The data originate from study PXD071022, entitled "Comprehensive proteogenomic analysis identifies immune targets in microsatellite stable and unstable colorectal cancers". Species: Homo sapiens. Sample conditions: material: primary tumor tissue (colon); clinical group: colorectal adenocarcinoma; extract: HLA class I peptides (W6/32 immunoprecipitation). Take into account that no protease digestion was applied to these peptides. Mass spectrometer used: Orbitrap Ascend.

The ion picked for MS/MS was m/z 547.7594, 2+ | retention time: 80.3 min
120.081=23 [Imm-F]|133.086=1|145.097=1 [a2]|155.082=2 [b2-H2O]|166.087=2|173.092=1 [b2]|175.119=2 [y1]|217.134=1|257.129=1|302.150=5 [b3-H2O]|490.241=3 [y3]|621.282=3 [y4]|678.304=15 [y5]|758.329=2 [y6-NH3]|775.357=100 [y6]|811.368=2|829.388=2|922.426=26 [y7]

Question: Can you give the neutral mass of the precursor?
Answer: (m/z − 1.00728) × 2 = 1093.504 Da.

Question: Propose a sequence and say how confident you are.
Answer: ATFPGMWER
Confidence: confident
Close rivals: none found

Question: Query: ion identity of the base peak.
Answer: m/z 775.357 corresponds to y6, i.e. the last 6 residues (PGMWER), charge 1+.

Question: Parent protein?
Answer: Kynurenine--oxoglutarate transaminase 3 (KYAT3, Q6YP21), residues 263 to 271.

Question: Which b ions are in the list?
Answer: b2.

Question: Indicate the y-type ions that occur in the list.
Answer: y1, y3, y4, y5, y6 and y7.